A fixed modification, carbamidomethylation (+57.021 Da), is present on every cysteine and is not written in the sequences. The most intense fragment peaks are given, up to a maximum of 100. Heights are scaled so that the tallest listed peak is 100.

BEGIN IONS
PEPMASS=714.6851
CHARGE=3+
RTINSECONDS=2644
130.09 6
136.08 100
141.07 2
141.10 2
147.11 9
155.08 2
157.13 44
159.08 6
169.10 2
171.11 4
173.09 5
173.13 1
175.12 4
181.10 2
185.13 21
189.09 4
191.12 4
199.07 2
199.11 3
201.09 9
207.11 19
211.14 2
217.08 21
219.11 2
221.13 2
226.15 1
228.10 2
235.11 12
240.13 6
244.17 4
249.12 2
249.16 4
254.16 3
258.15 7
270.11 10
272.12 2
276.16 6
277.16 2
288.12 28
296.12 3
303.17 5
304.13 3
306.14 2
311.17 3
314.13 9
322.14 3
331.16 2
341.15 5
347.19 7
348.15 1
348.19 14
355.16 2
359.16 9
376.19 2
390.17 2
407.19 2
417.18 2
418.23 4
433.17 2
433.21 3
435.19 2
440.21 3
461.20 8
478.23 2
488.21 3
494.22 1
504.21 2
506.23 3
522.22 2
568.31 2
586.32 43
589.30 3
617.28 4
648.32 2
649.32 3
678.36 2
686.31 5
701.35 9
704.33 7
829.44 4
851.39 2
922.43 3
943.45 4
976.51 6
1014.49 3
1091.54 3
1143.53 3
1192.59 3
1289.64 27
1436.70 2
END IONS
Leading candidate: ALYASEAFPTDFKDPAAAEK
P(correct): 99%
Modified residues: none; Calculated mass: 2141.0317 Da; Precursor error: +0.8 ppm; Bonds covered: 14 of 19; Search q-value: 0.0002; From protein: Serpin family A member 3 (SERPINA3, F6ZLR1); Protein positions: 209-228; Protein's organism: Equus caballus; Precursor neutral mass: 2141.033 Da
Identified fragments: y1-17 at 130.09 | immonium Y at 136.08 | int(AS-18) at 141.07 | int(PA-28) at 141.10 | y1 at 147.11 | a2 at 157.13 | int(AS) at 159.08 | int(PA) at 169.10 | int(PT-28) at 171.11 | int(EA-28) at 173.09 | int(PT-18) at 181.10 | b2 at 185.13 | int(SE-28) at 189.09 | int(AF-28) at 191.12 | int(SE-18) at 199.07 | int(PT) at 199.11 | int(EA) at 201.09 | int(YA-28) at 207.11 | int(SE) at 217.08 | int(AF) at 219.11 | int(YA) at 235.11 | int(PAA) at 240.13 | int(LY-28) at 249.16 | y2-18 at 258.15 | int(ASE-18) at 270.11 | int(AAE) at 272.12 | y2 at 276.16 | int(LY) at 277.16 | int(ASE) at 288.12 | int(PTD-18) at 296.12 | int(YAS-18) at 304.13 | int(PAAA) at 311.17 | int(PTD) at 314.13 | int(YAS) at 322.14 | y3 at 347.19 | int(EAF) at 348.15 | b3 at 348.19 | int(DPAA) at 355.16 | int(ASEA) at 359.16 | y4 at 418.23 | int(SEAF) at 435.19 | int(PAAAE) at 440.21 | int(FPTD) at 461.20 | int(DFKD) at 506.23 | y6-18 at 568.31 | y6 at 586.32 | int(PTDFK) at 589.30 | y7 at 701.35 | int(PTDFKD) at 704.33 | y8 at 829.44 | y9 at 976.51 | y10 at 1091.54 | y11 at 1192.59 | y12 at 1289.64 | y13 at 1436.70

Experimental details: The biological material was derived from Equus caballus. Sample conditions: material: synovial fluid; health: osteochondrosis; extract: ProteoMiner low-abundance protein enrichment, on-bead tryptic digest. Peptides were generated by digestion with trypsin. The instrument used was Q Exactive.